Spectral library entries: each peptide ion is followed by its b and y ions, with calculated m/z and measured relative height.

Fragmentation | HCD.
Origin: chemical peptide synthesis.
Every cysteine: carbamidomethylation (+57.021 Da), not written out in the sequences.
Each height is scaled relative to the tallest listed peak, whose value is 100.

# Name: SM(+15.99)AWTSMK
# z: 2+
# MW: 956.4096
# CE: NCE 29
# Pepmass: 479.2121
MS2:
147.113:23.54 y1+,
235.075:39.62 b2+,
278.153:9.33 y2+,
306.112:13.07 b3+,
365.185:19.97 y3+,
435.696:4.64 y7++,
466.233:26.20 y4+,
492.191:1.42 b4+,
652.312:28.22 y5+,
723.349:100.00 y6+,
870.385:1.50 y7+

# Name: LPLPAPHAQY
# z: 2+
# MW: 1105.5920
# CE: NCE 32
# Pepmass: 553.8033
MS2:
182.081:5.48 y1+,
211.144:78.22 b2+,
310.140:2.09 y2+,
324.228:10.96 b3+,
363.719:2.25 b7++,
381.177:2.38 y3+,
392.193:25.78 y7++,
399.237:1.12 b8++,
421.281:0.94 b4+,
448.735:2.62 y8++,
463.266:2.31 b9++,
492.318:1.38 b5+,
497.261:5.40 y9++,
518.236:6.17 y4+,
615.289:58.98 y5+,
686.326:8.60 y6+,
726.430:2.00 b7+,
783.378:100.00 y7+,
797.467:2.67 b8+,
896.462:19.07 y8+,
925.525:0.77 b9+,
993.515:7.55 y9+

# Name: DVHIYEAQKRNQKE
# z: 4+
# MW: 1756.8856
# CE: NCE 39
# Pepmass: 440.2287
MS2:
148.060:17.58 y1+,
215.103:3.19 b2+,
276.155:13.82 y2+,
334.521:3.18 y8+++,
337.683:1.60 y5++,
352.162:100.00 b3+,
401.730:12.83 y6++,
414.219:10.54 b10+++,
465.246:28.66 b4+,
465.759:6.31 y7++,
501.278:20.41 y8++,
515.271:4.57 y12+++,
518.257:3.10 y4+,
548.294:8.20 y13+++,
565.799:13.33 y9++,
620.825:2.39 b10++,
628.309:7.80 b5+,
647.331:14.48 y10++,
674.358:8.04 y5+,
703.873:3.14 y11++,
757.352:2.53 b6+,
802.453:9.09 y6+,
930.512:3.55 y7+,
1001.549:4.70 y8+,
1130.591:1.79 y9+

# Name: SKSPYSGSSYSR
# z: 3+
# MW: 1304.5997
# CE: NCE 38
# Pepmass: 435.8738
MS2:
175.119:60.89 y1+,
216.134:42.72 b2+,
262.151:68.75 y2+,
303.166:29.15 b3+,
325.661:2.08 b6++,
354.172:1.58 b7++,
400.219:29.96 b4+,
425.214:88.04 y3+,
512.246:100.00 y4+,
599.278:55.52 y5+,
656.300:69.87 y6+,
743.332:57.52 y7+,
906.395:7.77 y8+

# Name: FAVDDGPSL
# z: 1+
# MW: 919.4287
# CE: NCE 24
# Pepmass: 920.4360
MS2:
219.113:12.54 b2+,
219.134:1.69 y2+,
316.187:73.19 y3+,
318.181:9.25 b3+,
373.208:70.51 y4+,
433.208:16.60 b4+,
488.235:51.32 y5+,
548.235:71.88 b5+,
603.262:100.00 y6+,
605.257:70.21 b6+,
702.330:77.54 y7+,
773.368:5.81 y8+,
789.341:44.56 b8+